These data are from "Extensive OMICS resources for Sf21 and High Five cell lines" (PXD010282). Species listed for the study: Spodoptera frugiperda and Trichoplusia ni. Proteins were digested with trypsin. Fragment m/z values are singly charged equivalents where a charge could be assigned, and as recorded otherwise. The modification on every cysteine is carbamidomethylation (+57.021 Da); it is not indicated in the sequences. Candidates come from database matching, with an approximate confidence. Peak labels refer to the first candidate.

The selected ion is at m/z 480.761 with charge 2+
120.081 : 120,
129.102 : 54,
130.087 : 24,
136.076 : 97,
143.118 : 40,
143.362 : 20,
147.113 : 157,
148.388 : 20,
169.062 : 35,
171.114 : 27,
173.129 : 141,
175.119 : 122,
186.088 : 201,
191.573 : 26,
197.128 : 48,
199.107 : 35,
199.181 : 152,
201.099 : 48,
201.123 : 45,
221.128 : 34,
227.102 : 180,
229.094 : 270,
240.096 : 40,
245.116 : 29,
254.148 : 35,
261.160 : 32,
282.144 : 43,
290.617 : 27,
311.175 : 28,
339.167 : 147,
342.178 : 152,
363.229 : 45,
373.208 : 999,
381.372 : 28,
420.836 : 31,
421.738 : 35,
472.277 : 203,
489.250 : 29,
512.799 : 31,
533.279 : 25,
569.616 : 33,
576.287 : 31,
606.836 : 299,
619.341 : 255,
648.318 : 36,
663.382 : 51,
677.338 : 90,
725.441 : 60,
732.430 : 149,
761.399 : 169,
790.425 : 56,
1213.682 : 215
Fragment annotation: 147.113 is y1 +K, 373.208 is y3 +PE, 472.277 is y4 +V, 619.341 is y5 +F, 732.430 is y6 +L, 229.094 is b2 +[Carbamyl]-GQ, 342.178 is b3 +L, 489.250 is b4 +F, 129.102 is y1-H2O, 130.087 is y1-NH3, 421.738 is y7-H2O++, 201.099 is a2, 197.128 is internal-VP, 199.107 is internal-PE-CO, 227.102 is internal-PE, 261.160 is internal-LF, 120.081 is imm. F
What it could be:
* [Carbamyl]-GQLFVPEK: highly likely
Chemical formula: C44H69N11O13 | Calculated mass: 959.5076 Da | Matched intensity: 53% | Cleavages seen: 5 of 7 | Residues whose order the peaks leave open: G1-Q2, P6-E7